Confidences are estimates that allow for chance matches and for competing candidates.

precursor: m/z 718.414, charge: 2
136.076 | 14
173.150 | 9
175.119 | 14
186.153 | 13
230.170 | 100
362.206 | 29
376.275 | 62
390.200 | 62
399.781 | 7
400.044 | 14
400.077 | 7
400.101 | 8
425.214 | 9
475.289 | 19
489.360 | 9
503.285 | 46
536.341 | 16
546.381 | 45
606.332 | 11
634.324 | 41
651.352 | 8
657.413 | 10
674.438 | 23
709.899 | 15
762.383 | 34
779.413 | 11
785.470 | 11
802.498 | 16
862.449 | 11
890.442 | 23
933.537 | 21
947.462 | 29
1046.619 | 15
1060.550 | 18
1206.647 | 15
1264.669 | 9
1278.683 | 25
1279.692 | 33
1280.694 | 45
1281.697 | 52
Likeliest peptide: [TMT6plex]-C[Carbamidomethyl]LMQQGIK[TMT6plex]
Estimated probability: 99%
Runners-up: -
Modified residues: a TMT 6/10/11-plex tag on the N-terminus, carbamidomethylation on C1 and a TMT 6/10/11-plex tag on K8 | Chemical formula: C56[13C]8H112N14[15N]2O16S2 | Calculated monoisotopic mass: 1434.8093 Da | Cleavages seen: 7 of 7 | Protein: FERM domain containing kindlin 3 (Fermt3, B2GVB9) | Position in protein: 235-242 | Organism: Rattus norvegicus | Order not fixed by the main ion series: none
Ions assigned:
230.170	whole tag
362.206	a1
376.275	y1
390.200	b1
475.289	a2
489.360	y2
503.285	b2
546.381	y3
606.332	a3
634.324	b3
657.413	y4-NH3
674.438	y4
709.899	precursor-NH3++
762.383	b4
785.470	y5-NH3
802.498	y5
862.449	a5
890.442	b5
933.537	y6
947.462	b6
1046.619	y7
1060.550	b7

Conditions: The sample originates from Rattus norvegicus. The proteins were cleaved with trypsin. How were the spectra acquired? On Q Exactive, using HCD.